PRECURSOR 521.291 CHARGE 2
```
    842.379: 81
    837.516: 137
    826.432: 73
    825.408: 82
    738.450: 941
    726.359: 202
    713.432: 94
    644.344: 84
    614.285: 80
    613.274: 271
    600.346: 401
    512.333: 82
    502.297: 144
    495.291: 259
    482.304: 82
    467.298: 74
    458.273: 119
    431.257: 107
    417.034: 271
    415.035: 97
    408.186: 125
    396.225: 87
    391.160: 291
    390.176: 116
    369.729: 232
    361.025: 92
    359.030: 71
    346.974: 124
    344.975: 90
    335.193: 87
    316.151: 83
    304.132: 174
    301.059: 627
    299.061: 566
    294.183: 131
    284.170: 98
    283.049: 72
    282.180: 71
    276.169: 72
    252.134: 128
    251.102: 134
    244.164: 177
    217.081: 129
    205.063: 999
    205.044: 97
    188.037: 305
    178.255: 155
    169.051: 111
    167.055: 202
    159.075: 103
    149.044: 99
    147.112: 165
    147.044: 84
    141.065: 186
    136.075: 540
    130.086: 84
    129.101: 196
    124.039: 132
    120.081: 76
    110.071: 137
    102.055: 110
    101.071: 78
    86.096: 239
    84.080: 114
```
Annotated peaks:
y1 +K	147.112
y2 +P	244.164
y7	738.450
y7++	369.729
y8 +V	837.516
b2 +GM(ox)	205.063
b3 +V	304.132
y1-H2O	129.101
y1-NH3	130.086
b2-CH4SO	141.065
PIA internal	282.180
PIAN internal	396.225
PIANV internal	495.291
imm(K-NH3)	84.080
imm(L/I)	86.096
Possible sequences:
#1 GM(ox)VPIANVPK	possible
Measured neutral mass: 1040.567 Da

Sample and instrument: Sample conditions: organism: Saccharomyces cerevisiae. The peptides come from proteins digested with trypsin. These are HCD spectra.